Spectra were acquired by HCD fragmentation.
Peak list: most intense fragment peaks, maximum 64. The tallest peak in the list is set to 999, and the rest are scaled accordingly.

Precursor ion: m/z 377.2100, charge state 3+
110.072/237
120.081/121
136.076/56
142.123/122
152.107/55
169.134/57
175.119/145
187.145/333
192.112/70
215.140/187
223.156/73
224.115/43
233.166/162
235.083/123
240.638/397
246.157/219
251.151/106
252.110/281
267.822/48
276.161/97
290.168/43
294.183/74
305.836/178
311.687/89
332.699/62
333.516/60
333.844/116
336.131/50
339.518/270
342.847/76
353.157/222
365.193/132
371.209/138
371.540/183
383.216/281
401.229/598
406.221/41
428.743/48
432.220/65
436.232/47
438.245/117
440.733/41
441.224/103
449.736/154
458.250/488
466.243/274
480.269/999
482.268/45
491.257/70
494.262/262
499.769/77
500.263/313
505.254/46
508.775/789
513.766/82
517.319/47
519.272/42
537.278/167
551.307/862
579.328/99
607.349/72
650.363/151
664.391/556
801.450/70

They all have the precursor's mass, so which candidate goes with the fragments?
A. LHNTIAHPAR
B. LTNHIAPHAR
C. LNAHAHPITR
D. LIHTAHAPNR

Option B: LTNHIAPHAR.

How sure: good
Fragment assignments: 480.269: y4+ | 551.307: y5+ | 508.775: y9++ | 401.229: y7++ | 664.391: y6+ | 458.250: y8++ | 240.638: y4++ | 187.145: a2+ | 500.263: y9-NH3++ | 252.110: NH internal | 383.216: y3+ | 466.243: b4+ | 339.518: y9+++ | 110.072: imm H | 353.157: TNH internal | 246.157: y2+ | 215.140: b2+ | 371.540: precursor-NH3+++ | 305.836: y8+++ | 449.736: y8-NH3++ | 650.363: b6+ | 175.119: y1+ | 371.209: precursor-H2O+++ | 365.193: NHI internal | 438.245: a4+ | 251.151: HI internal | 579.328: b5+ | 499.769: y9-H2O++ | 223.156: HI-CO internal | 801.450: y7+ | 192.112: y3++ | 332.699: y6++ | 267.822: y7+++ | 436.232: NHIA internal | 224.115: NH-CO internal | 290.168: b5++